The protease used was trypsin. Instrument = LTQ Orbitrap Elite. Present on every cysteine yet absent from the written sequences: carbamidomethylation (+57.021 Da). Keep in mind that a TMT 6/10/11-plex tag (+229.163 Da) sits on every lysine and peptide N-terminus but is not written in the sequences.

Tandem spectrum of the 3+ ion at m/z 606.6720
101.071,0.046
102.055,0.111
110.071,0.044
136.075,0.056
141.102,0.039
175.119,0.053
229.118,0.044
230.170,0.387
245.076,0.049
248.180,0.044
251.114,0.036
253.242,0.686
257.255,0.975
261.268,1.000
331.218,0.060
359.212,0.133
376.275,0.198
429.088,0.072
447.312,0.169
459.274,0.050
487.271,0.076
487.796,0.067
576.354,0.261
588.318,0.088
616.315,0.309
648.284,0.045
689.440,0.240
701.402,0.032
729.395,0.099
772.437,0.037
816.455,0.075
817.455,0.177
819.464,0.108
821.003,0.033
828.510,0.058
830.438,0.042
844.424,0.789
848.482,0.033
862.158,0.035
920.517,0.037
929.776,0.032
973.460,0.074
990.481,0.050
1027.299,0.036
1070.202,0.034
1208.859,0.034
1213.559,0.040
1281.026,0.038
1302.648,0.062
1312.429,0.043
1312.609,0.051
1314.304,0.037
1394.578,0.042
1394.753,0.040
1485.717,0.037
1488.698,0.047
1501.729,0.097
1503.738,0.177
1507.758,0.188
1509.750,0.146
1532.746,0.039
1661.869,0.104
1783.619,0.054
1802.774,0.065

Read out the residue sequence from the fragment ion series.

The precursor has m/z 606.6720 and charge 3+, which gives a neutral mass of 1816.994 Da.

The y ladder begins at 19.018 (water plus a proton) and is read from the C-terminus:
y1 376.275: +357.257 = K(+229.16)
y2 447.312: +71.037 = A
y3 576.354: +129.042 = E
y4 689.440: +113.086 = L/I
MH+ - last y ion: 1128.56 = a gap, not read here

b fragments, read from the N-terminus, starting with one proton (1.007):
b1 359.212: +358.205 = E with the terminal +229.16
b2 487.271: +128.059 = Q
b3 616.315: +129.044 = E
b4 729.395: +113.080 = L/I
b5 844.424: +115.029 = D
b6 973.460: +129.036 = E

From b 973.460, y 689.440 and the neutral mass: 156.11 = R

Match = EQELDERIEAK, mass (calc.) = 1816.994 Da. The steps do not tell L from I, so the letters chosen there are not shown by the ladders.

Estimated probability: 99%
Peak annotations: 844.424 b5 | 230.170 tag ion | 616.315 b3 | 576.354 y3 | 689.440 y4 | 376.275 y1 | 447.312 y2 | 359.212 b1 | 102.055 imm E | 729.395 b4 | 588.318 a3 | 487.271 b2 | 973.460 b6 | 487.796 y6^2+ | 331.218 a1 | 828.510 y5-NH3 | 459.274 a2 | 101.071 imm Q | 701.402 a4